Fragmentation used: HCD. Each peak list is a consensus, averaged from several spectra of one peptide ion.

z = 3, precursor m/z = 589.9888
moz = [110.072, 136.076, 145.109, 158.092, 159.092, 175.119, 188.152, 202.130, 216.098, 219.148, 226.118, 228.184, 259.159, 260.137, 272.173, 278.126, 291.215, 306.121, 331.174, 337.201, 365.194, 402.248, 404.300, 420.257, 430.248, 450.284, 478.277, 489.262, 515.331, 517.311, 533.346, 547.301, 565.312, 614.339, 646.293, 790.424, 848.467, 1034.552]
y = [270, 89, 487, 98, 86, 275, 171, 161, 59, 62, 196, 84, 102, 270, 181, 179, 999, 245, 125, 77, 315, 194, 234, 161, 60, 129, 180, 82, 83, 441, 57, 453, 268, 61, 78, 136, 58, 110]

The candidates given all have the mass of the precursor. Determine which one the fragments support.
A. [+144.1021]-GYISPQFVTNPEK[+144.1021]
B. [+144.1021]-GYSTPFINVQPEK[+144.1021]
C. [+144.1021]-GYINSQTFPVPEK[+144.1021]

[+144.1021]-GYISPQFVTNPEK[+144.1021], choice A. Count the b and y ions that match: 9 for A, 6 for B and 7 for C.

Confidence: confident
Interpreted peaks:
291.215 → y1+
420.257 → y2+
517.311 → y3+
259.159 → y3++
202.130 → b1+
365.194 → b2+
478.277 → b3+
565.312 → b4+
790.424 → b6+
402.248 → y2-H2O+
547.301 → b4-H2O+
337.201 → a2+
450.284 → a3+
216.098 → int TN
226.118 → int PQ
136.076 → immonium Y
145.109 → cleaved tag